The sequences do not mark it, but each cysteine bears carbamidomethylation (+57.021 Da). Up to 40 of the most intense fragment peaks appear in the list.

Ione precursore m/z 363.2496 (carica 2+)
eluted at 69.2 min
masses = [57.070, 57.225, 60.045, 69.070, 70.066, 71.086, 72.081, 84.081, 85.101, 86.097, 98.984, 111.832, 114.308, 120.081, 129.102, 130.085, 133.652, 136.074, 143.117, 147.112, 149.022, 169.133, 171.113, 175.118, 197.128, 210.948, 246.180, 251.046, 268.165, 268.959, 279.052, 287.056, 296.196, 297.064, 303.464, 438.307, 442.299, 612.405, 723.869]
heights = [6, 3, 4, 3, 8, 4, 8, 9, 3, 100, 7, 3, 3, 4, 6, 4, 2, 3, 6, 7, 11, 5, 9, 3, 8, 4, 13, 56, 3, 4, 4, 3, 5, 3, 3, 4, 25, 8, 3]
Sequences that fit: {"LGLPVVK": "98%"}
Precursor mass error: -0.1 ppm; Bond coverage: 5 of 6; From protein: DNA polymerase I (polA, A0ABN3ZCW4); Protein positions: 546-552; Organism: Bacillus atrophaeus; Stretches of unproven order: P4-V5
Annotated peaks: 70.066: P immonium, 72.081: V immonium, 84.081: K-NH3 immonium, 86.097: L/I immonium, 129.102: y1-H2O, 130.085: y1-NH3, 143.117: a2, 147.112: y1, 169.133: PV-CO internal, 171.113: b2, 197.128: PV internal, 246.180: y2, 268.165: GLP internal, 296.196: PVV internal, 442.299: y4, 612.405: y6

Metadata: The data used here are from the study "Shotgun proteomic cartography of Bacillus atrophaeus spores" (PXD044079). Sample organism: Bacillus atrophaeus ATCC 9372. Experimental condition: strain: ATCC 9372; material: spores; extract: SDS-PAGE single band, trypsin digest. Digestion was done with trypsin. Run on Q Exactive HF.